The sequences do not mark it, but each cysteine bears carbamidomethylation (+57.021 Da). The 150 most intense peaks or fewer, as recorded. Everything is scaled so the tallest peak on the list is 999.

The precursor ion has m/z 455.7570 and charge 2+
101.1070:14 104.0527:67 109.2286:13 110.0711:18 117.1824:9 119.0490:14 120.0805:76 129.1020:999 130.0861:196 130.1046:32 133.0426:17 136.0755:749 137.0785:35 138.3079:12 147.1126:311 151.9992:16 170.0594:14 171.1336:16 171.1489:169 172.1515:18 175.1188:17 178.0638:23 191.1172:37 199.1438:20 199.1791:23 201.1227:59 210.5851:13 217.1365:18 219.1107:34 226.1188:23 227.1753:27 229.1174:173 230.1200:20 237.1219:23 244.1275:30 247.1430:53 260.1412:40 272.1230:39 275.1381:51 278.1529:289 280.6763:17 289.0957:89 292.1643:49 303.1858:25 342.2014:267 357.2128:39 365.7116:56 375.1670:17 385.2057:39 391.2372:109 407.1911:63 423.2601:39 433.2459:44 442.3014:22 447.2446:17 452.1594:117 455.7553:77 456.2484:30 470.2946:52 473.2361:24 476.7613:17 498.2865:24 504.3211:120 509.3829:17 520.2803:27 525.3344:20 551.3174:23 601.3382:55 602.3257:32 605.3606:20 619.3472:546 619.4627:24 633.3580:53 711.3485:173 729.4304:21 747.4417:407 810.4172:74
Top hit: YKDLLMK - near certain, 99%
Modified residues: none; Theoretical neutral mass: 909.4994 Da; Share of listed intensity explained: 77%
Annotation: {"101.1070": "Imm-K", "104.0527": "Imm-M", "129.1020": "y1-H2O", "130.0861": "y1-NH3", "130.1046": "y1-H2O isotope", "136.0755": "Imm-Y", "137.0785": "Imm-Y isotope", "147.1126": "y1", "199.1791": "internal LL-CO", "201.1227": "internal DL-CO", "227.1753": "internal LL", "229.1174": "internal DL", "230.1200": "internal DL isotope", "244.1275": "internal KD", "260.1412": "y2-H2O", "275.1381": "b2-NH3", "278.1529": "y2", "292.1643": "b2", "342.2014": "internal DLL", "357.2128": "internal KDL", "365.7116": "y6-NH3++", "391.2372": "y3", "407.1911": "b3", "447.2446": "precursor-NH3++", "455.7553": "precursor++", "470.2946": "internal KDLL", "504.3211": "y4", "520.2803": "b4", "601.3382": "y5-H2O", "602.3257": "y5-NH3", "605.3606": "a5", "619.3472": "y5", "633.3580": "b5", "729.4304": "y6-H2O", "747.4417": "y6"}

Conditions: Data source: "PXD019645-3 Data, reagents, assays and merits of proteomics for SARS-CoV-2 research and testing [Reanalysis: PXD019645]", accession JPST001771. Recorded for this sample: material: cells. Cleavage enzyme: trypsin. Instrument: Orbitrap Fusion Lumos.